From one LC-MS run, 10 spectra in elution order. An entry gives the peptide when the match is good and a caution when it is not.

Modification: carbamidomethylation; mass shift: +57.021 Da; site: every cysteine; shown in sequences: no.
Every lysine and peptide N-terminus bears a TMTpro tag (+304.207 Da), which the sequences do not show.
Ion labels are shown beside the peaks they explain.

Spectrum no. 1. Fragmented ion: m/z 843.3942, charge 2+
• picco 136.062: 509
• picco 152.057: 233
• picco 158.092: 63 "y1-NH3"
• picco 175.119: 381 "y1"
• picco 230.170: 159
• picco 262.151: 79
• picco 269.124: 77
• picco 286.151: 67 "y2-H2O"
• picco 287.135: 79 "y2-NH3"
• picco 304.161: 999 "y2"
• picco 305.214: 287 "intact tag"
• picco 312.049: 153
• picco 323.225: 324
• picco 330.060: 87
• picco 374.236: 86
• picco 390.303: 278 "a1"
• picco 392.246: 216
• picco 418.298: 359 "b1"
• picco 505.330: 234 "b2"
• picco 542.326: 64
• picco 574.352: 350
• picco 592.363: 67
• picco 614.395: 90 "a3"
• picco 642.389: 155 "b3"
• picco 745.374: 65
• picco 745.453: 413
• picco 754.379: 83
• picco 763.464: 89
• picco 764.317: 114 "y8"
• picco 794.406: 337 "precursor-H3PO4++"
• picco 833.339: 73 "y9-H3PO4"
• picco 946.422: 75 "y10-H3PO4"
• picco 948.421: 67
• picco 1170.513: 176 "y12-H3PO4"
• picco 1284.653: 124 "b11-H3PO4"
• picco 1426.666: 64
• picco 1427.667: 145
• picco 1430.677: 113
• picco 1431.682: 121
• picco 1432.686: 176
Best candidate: ISHLS(ph)GSGSGDER
Assignment confidence: 0.95
Molecular formula: C59[13C]7H110N19[15N]2O28P | Intensity explained: 51% | Protein match: RNA-binding protein 15 (Rbm15, Q0VBL3)

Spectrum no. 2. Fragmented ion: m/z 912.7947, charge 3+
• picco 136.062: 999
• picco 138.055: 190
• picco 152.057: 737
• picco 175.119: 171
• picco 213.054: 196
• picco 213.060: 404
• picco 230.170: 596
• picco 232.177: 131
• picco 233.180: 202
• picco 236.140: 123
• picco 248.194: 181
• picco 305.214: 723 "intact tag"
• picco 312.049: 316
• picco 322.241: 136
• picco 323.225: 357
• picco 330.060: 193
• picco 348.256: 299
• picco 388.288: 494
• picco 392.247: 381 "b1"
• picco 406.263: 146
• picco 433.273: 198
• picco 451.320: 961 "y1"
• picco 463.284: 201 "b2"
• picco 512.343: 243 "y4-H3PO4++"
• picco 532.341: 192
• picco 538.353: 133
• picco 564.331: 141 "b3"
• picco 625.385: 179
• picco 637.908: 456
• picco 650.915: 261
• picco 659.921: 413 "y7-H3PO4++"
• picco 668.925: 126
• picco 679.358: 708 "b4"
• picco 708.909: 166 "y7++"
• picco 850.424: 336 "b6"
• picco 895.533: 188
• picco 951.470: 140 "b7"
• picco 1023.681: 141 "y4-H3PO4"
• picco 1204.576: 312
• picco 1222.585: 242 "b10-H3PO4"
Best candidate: SATDGNTSTT(ph)PPTS(ph)AKK
Assignment confidence: 0.45
Close rivals: SATDGNTS(ph)TTPPTS(ph)AKK (0.30); SATDGNTST(ph)TPPTS(ph)AKK (0.20)
Too few site-determining ions to place the modification firmly.
Protein match: Cullin-4B (Cul4b, A2A432)

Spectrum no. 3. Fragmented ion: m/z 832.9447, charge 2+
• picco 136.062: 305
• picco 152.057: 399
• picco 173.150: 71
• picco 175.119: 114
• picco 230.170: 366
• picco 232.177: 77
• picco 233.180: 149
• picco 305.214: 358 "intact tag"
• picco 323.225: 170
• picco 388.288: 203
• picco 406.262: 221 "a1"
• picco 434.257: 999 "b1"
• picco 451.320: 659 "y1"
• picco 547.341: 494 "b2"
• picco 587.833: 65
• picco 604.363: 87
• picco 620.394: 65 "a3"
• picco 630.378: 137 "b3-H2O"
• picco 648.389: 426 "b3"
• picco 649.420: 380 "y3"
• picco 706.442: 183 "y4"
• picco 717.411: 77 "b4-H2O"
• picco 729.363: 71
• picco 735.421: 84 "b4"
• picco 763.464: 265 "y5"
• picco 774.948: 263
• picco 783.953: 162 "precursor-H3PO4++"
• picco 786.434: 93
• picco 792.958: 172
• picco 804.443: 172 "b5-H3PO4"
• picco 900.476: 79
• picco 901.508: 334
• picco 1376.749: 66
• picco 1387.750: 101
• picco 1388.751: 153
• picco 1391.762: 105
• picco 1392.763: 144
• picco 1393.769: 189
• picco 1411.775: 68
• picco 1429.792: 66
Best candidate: ELTSS(ph)GGPTK
Assignment confidence: 0.95
Molecular formula: C56[13C]14H120N13[15N]4O26P | Intensity explained: 55% | Protein match: Nucleoporin SEH1 (Seh1l, Q8R2U0)

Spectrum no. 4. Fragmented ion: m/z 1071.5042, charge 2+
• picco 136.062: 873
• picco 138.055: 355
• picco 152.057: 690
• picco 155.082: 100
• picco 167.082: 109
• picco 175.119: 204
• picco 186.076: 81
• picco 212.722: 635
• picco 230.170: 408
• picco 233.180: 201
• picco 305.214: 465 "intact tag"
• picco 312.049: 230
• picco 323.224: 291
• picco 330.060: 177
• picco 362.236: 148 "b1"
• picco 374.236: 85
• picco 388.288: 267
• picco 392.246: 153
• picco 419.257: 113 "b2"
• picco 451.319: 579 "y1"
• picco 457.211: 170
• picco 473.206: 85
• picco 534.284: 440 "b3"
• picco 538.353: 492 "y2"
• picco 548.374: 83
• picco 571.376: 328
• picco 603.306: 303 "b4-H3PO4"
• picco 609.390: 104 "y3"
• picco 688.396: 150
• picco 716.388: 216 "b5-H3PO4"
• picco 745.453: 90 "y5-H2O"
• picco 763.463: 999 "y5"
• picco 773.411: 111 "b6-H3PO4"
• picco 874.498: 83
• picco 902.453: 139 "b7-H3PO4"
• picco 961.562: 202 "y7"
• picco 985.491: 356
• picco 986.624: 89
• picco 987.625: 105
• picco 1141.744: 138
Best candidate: GGDS(ph)IGET(ph)PTPGASK
Assignment confidence: 0.95
Molecular formula: C72[13C]14H144N18[15N]4O36P2 | Intensity explained: 41% | Protein match: Splicing factor 3B subunit 1 (Sf3b1, Q99NB9)

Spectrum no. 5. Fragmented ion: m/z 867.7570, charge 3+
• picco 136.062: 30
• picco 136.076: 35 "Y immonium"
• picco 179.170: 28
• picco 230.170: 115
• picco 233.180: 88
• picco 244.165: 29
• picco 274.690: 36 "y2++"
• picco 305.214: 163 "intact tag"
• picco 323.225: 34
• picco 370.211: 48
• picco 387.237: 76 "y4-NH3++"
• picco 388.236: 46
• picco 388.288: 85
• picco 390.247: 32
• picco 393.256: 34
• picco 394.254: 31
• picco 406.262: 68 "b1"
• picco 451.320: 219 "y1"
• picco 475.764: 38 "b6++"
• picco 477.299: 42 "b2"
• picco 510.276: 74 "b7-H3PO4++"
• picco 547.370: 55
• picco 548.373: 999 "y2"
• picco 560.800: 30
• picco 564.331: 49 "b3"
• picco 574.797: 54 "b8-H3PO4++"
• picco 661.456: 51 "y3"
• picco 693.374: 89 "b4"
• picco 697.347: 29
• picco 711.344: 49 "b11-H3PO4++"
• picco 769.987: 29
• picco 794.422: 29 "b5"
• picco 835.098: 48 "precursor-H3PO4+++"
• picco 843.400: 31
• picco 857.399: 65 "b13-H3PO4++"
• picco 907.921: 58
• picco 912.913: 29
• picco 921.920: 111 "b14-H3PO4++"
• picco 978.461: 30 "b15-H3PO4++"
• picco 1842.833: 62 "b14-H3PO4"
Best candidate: TASETRS(ph)EGSEYEEIPK
Assignment confidence: 0.98
Molecular formula: C95[13C]14H176N23[15N]4O43P | Intensity explained: 74% | Protein match: Protein PRRC2A (Prrc2a, Q7TSC1)

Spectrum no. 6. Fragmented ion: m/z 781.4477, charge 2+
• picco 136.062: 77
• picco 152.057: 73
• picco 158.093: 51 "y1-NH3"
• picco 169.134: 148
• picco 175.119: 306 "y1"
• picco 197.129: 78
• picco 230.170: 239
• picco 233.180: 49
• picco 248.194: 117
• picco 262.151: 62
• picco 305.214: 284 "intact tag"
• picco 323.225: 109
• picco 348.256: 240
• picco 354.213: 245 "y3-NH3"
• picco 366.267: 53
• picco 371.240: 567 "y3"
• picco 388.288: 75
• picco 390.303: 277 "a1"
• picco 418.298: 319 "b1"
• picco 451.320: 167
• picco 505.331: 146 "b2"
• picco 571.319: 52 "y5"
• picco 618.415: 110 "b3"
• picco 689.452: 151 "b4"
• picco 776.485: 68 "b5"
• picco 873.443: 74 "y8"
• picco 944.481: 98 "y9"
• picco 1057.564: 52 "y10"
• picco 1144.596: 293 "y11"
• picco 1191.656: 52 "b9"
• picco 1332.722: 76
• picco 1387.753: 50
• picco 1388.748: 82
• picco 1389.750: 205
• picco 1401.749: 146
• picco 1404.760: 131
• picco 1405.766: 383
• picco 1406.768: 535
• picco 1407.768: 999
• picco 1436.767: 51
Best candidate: ISLASSQAEPVR
Assignment confidence: 0.99
Molecular formula: C61[13C]7H117N17[15N]2O22 | Intensity explained: 43% | Protein match: Proliferation marker protein Ki-67 (Mki67, E9PVX6)

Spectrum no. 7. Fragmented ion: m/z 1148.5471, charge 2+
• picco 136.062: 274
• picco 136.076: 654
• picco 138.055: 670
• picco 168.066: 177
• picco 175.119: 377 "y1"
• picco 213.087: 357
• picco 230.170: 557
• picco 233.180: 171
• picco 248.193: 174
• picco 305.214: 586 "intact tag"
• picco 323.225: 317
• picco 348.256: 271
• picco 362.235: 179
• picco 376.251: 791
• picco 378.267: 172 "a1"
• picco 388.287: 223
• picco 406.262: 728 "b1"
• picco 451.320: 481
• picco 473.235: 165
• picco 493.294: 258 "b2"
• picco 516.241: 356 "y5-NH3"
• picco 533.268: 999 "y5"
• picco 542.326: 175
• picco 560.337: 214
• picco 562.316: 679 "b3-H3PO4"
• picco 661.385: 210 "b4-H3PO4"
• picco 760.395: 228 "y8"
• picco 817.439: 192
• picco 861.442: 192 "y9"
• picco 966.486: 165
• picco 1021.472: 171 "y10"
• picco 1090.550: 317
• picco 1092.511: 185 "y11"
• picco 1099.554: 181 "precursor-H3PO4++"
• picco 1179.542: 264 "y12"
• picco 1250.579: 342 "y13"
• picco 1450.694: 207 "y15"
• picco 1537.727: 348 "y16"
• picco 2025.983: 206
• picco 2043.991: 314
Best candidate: TSS(ph)VSSLASACTGGIPSSSR
Assignment confidence: 0.95
Molecular formula: C83[13C]7H156N25[15N]2O38PS | Intensity explained: 48%

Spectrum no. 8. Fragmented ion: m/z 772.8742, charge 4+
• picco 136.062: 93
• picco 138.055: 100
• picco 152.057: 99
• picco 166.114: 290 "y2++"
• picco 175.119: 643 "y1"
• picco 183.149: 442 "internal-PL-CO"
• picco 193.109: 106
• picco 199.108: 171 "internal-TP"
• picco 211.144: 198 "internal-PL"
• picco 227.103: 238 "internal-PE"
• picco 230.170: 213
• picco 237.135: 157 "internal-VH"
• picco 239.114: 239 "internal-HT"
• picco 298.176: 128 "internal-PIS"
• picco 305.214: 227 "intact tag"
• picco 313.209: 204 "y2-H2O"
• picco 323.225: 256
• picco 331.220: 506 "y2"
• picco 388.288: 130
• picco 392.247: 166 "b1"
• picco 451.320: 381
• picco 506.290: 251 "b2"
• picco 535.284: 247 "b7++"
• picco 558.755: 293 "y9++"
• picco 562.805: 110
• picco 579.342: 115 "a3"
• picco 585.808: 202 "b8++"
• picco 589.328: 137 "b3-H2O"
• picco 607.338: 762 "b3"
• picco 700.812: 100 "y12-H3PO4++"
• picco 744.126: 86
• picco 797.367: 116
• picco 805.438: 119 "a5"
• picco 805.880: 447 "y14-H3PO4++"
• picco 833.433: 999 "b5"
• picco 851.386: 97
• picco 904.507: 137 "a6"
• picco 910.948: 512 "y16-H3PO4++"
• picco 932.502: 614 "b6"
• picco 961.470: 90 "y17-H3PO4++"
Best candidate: SNTPEVHTPLPISQS(ph)PENESNDRR
Assignment confidence: 0.75
Close rivals: SNTPEVHTPLPIS(ph)QSPENESNDRR (0.20)
Too few site-determining ions to place the modification firmly.
Protein match: Histone-lysine N-methyltransferase 2A (Kmt2a, P55200)

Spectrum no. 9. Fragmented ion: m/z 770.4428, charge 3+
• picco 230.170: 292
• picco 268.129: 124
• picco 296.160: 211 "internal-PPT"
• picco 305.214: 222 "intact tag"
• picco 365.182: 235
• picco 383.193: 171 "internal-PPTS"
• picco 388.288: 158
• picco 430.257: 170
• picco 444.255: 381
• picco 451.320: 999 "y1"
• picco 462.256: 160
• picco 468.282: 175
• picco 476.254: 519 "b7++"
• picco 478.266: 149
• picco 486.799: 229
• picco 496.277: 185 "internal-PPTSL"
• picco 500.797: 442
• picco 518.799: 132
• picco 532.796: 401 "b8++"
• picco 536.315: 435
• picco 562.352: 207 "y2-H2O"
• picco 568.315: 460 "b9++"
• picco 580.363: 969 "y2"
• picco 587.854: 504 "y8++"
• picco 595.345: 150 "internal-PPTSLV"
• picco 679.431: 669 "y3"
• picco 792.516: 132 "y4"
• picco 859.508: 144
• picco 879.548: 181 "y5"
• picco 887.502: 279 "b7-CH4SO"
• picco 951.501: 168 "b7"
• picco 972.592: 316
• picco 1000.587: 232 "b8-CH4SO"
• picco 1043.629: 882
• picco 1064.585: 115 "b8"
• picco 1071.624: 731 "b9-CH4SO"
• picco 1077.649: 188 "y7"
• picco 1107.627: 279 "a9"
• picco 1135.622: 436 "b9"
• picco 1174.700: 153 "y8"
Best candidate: RSM(ox)GGAAIAPPTSLVEK
Assignment confidence: 0.99
Molecular formula: C88[13C]14H175N23[15N]4O30S | Intensity explained: 66% | Protein match: Splicing factor 45 (Rbm17, Q8JZX4)

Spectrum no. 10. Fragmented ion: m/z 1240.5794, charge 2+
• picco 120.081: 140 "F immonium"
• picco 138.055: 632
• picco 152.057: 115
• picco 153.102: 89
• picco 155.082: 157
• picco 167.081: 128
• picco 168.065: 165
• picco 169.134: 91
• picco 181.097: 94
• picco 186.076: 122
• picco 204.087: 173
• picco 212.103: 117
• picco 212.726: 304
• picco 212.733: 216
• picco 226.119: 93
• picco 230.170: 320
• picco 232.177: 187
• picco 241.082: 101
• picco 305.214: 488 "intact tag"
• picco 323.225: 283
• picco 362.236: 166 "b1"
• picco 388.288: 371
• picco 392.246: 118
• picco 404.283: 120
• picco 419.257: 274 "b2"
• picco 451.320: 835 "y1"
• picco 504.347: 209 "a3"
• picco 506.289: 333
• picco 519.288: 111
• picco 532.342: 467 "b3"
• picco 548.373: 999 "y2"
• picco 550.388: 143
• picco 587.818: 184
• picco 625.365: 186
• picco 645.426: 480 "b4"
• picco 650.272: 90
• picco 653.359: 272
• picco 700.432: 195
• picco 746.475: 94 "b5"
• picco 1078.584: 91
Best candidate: GGLLTS(ph)EEDSGFSTS(ph)PK
Assignment confidence: 0.40
Close rivals: GGLLTSEEDS(ph)GFSTS(ph)PK (0.20); GGLLTSEEDSGFS(ph)TS(ph)PK (0.05); anything else (0.35)
Too few site-determining ions to place the modification firmly.

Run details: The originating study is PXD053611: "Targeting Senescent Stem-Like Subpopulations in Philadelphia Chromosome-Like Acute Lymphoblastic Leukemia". The sample originates from Mus musculus. The study looks for mechanisms of therapeutic escape in CRLF2-rearranged Ph-like acute lymphoblastic leukemia patient-derived xenografts treated in vivo with the JAK inhibitor ruxolitinib. Leukemia cells harvested at five treatment timepoints from two xenograft models were combined in one TMT16 phosphoproteomics pool. The pool was fractionated, and each run is one fraction. Cells were lysed, digested, desalted and labelled with TMT16, then pooled. The pool was separated by high-pH HPLC into 40 fractions concatenated to 20. Phosphopeptides were enriched with TiO2 and analysed on a Q Exactive HF. The peptides result from digestion with trypsin. MS/MS on Q Exactive HF, fragmentation by HCD.